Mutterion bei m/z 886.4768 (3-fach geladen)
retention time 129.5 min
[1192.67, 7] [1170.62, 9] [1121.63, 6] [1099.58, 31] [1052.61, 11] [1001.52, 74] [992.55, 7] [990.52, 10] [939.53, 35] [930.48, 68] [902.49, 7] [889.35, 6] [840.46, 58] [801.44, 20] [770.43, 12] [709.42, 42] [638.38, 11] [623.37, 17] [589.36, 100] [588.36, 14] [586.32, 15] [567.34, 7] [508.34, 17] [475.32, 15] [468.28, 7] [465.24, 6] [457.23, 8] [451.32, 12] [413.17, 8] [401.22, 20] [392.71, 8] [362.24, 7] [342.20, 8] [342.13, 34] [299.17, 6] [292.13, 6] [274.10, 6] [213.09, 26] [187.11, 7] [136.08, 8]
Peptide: (tmtpro)-YVAAMVLSAAGDTLGYFN(deam)GK(tmtpro) [0.99]
Mods: a TMTpro tag on the N-terminus, deamidation on N18 and a TMTpro tag on K20; Calculated monoisotopic mass: 2656.4068 Da; Bond coverage: 12 of 19; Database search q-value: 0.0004; Protein: ADP-ribosylhydrolase ARH1 (Adprh, P54923); Position in protein: 9-28; Protein's organism: Mus musculus; Neutral mass: 2656.409 Da
Fragment ions: 451.32: y1 | 508.34: y2 | 623.37: y3 | 770.43: y4 | 990.52: y6 | 468.28: b1 | 567.34: b2 | 638.38: b3 | 709.42: b4 | 840.46: b5 | 939.53: b6 | 1052.61: b7 | 1001.52: y17-H2O++ | 1121.63: b8-H2O | 1192.67: b9-H2O | 274.10: int. GDT | 136.08: Imm-Y

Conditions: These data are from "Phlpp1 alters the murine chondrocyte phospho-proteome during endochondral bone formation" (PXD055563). The sample is from Mus musculus. Experimental condition: material: chondrocytes; extract: total protein (unenriched); fraction: 10. Proteins were digested with trypsin. The experiment used Orbitrap Fusion Lumos as its mass spectrometer.